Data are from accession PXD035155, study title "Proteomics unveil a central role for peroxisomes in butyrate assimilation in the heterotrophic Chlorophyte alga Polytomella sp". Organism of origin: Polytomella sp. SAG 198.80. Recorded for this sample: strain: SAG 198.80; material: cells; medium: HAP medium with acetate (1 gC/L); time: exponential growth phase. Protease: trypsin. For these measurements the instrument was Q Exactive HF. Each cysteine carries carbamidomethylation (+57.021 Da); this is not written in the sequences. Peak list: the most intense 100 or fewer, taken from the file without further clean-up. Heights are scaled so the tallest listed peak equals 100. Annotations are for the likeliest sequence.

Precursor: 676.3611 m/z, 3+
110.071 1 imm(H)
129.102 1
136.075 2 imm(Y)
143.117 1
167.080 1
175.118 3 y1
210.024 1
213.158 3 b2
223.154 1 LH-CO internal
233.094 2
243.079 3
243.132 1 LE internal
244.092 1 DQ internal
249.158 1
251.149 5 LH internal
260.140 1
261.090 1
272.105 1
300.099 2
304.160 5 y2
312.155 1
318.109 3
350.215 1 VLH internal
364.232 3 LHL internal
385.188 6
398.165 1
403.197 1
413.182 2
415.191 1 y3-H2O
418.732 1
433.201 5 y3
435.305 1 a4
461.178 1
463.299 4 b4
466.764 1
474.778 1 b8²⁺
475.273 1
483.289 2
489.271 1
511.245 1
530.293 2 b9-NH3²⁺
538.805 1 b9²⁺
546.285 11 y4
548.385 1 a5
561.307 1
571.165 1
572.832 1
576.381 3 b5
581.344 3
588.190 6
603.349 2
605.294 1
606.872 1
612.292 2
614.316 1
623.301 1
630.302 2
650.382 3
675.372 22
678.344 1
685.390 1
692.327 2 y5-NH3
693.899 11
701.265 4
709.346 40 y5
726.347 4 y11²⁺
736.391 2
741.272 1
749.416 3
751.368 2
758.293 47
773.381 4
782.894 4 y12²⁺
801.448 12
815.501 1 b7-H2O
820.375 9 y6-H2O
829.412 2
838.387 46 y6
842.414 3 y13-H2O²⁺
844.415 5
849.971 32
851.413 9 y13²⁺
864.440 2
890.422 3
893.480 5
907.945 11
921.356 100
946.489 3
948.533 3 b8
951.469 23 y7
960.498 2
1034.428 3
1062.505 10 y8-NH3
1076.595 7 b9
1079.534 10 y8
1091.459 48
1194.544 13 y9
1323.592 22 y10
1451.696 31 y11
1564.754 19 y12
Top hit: IVLHLKEDQLEYLEER
Match confidence: firm
PTMs: none | Molecular formula: C91H147N23O29 | Calculated mass: 2026.0735 Da | Share of listed intensity explained: 45% | Bonds covered: 14 of 15 | Order not shown by the fragments: I1-V2